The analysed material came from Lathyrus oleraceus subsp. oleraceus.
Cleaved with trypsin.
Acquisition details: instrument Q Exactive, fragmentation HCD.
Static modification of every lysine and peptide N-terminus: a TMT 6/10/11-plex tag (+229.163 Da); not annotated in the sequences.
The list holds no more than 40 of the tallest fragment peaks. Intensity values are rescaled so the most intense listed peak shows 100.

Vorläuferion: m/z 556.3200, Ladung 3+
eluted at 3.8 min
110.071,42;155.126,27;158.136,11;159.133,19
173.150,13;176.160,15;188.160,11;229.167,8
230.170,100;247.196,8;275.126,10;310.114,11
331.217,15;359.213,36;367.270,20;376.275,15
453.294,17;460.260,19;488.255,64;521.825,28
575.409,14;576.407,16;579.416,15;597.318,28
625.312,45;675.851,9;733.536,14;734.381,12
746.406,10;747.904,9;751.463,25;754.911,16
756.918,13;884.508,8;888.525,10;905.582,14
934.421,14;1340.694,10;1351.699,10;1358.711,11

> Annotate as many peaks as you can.
376.275 y1+ +K; 733.536 y2+ +K; 367.270 y2++; 905.582 y4+ +GD; 453.294 y4++; 521.825 y5++ +H; 359.213 b1+ +E; 488.255 b2+ +E; 625.312 b3+ +H; 934.421 b6+ +HGD; 331.217 a1+; 460.260 a2+; 597.318 a3+; 275.126 int. HH; 310.114 int. HGD; 110.071 imm. H; 230.170 whole tag

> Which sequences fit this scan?
EEHHGDKK (0.99)